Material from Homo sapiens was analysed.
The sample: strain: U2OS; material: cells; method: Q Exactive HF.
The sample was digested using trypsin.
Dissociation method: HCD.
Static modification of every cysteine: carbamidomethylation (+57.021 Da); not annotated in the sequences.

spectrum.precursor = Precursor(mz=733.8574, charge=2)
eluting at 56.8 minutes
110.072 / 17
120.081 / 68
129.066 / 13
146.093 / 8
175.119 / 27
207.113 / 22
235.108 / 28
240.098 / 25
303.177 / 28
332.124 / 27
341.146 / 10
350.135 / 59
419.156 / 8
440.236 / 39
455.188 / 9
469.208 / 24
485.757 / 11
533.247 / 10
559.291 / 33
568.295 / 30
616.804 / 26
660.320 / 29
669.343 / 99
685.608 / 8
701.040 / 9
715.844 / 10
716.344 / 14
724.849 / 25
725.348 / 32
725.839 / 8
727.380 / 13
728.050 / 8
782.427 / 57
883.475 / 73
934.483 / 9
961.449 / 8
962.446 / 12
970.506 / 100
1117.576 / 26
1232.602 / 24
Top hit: FSDFSTLTQHQR - very high, 99%
PTMs: none | Calculated mass: 1465.6950 Da | Error: +3.6 ppm | Share of listed intensity explained: 81% | Backbone bonds with an ion: 11 of 11 | Source protein: Zinc finger protein 697 (ZNF697, Q5TEC3) | Protein's organism: Homo sapiens
Fragment assignments:
110.072 / 17 imm. H
120.081 / 68 imm. F
129.066 / 13 n/a
146.093 / 8 n/a
175.119 / 27 y1+
207.113 / 22 a2+
235.108 / 28 b2+
240.098 / 25 n/a
303.177 / 28 y2+
332.124 / 27 b3-H2O+
341.146 / 10 n/a
350.135 / 59 b3+
419.156 / 8 n/a
440.236 / 39 y3+
455.188 / 9 n/a
469.208 / 24 n/a
485.757 / 11 y8++
533.247 / 10 n/a
559.291 / 33 y9++
568.295 / 30 y4+
616.804 / 26 y10++
660.320 / 29 y11++
669.343 / 99 y5+
685.608 / 8 n/a
701.040 / 9 n/a
715.844 / 10 n/a
716.344 / 14 n/a
724.849 / 25 p-H2O++
725.348 / 32 p-NH3++
725.839 / 8 n/a
727.380 / 13 n/a
728.050 / 8 n/a
782.427 / 57 y6+
883.475 / 73 y7+
934.483 / 9 n/a
961.449 / 8 n/a
962.446 / 12 n/a
970.506 / 100 y8+
1117.576 / 26 y9+
1232.602 / 24 y10+